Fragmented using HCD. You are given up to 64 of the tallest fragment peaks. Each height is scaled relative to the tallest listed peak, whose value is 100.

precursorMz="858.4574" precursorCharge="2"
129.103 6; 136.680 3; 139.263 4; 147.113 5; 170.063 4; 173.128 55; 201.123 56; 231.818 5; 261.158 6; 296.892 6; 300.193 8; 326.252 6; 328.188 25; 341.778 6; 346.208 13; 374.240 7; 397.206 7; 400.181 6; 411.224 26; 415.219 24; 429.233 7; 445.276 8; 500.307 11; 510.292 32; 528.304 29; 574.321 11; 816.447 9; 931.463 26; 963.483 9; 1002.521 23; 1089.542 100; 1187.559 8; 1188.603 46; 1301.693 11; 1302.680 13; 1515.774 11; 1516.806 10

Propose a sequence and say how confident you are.
TVVDLVSADLEEVAQK, probability 99%

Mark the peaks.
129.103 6 y1-H2O; 136.680 3 unassigned; 139.263 4 unassigned; 147.113 5 y1; 170.063 4 unassigned; 173.128 55 a2; 201.123 56 b2; 231.818 5 unassigned; 261.158 6 unassigned; 296.892 6 unassigned; 300.193 8 b3; 326.252 6 unassigned; 328.188 25 VDL internal; 341.778 6 unassigned; 346.208 13 y3; 374.240 7 unassigned; 397.206 7 b4-H2O; 400.181 6 unassigned; 411.224 26 unassigned; 415.219 24 b4; 429.233 7 unassigned; 445.276 8 y4; 500.307 11 a5; 510.292 32 b5-H2O; 528.304 29 b5; 574.321 11 y5; 816.447 9 y7; 931.463 26 y8; 963.483 9 unassigned; 1002.521 23 y9; 1089.542 100 y10; 1187.559 8 unassigned; 1188.603 46 y11; 1301.693 11 y12; 1302.680 13 unassigned; 1515.774 11 y14; 1516.806 10 unassigned